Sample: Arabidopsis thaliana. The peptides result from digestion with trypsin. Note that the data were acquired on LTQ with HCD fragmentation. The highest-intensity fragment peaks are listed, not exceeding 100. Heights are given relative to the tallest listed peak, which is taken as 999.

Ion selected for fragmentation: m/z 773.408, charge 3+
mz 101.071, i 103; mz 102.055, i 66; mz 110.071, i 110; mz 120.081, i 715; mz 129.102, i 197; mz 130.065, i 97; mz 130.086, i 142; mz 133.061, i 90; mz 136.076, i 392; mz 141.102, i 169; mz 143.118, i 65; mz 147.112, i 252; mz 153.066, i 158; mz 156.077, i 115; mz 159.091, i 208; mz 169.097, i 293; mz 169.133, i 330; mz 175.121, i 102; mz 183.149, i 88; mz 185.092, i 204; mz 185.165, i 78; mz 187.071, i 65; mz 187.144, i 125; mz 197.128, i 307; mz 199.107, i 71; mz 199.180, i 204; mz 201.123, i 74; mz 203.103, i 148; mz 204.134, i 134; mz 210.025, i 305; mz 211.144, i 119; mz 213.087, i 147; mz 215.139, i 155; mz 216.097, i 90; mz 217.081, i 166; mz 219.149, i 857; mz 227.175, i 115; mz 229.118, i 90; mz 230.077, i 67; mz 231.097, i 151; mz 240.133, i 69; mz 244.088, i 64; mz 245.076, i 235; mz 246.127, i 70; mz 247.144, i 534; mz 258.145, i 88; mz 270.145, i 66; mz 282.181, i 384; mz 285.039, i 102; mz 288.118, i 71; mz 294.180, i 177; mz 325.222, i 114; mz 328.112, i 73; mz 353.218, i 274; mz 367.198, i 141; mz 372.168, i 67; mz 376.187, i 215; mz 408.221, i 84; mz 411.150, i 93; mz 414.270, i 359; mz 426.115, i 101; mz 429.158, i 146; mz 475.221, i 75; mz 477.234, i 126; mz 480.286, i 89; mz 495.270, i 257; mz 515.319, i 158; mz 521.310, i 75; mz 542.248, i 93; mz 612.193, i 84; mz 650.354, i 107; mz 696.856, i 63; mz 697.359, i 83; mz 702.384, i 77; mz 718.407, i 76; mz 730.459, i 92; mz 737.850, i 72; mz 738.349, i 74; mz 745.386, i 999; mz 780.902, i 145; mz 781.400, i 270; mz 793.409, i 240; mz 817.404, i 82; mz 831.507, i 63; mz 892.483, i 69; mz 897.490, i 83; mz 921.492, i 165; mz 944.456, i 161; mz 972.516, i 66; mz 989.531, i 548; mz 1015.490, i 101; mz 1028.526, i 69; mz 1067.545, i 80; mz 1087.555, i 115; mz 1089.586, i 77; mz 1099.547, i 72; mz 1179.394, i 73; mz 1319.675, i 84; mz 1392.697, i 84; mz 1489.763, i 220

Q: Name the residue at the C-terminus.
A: Lysine (K)

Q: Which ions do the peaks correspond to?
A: y(1)+ +K at 147.112, y(6)+ at 702.384, y(7)+ +D at 817.404, y(9)+ +HI at 1067.545, y(12)+ +PEV at 1392.697, y(12)++ at 696.856, y(13)+ +P at 1489.763, y(13)++ at 745.386, y(14)++ +A at 780.902, y(17)++ +PAL at 921.492, b(2)+ +FV at 247.144, b(3)+ +E at 376.187, b(4)+ +T at 477.234, y(1)-H2O+ at 129.102, y(1)-NH3+ at 130.086, y(2)-NH3+ at 258.145, a(2)+ at 219.149, internal TPA at 270.145, internal PAL at 282.181, internal PALA at 353.218, imm Q at 101.071, imm E at 102.055, imm H at 110.071, imm F at 120.081, y(12)++ 13C at 697.359, y(14)++ 13C at 781.400

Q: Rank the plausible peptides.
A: FVETPALAPPEVHIDIADQQK
How sure: confident

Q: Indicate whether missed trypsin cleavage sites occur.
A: The peptide contains none.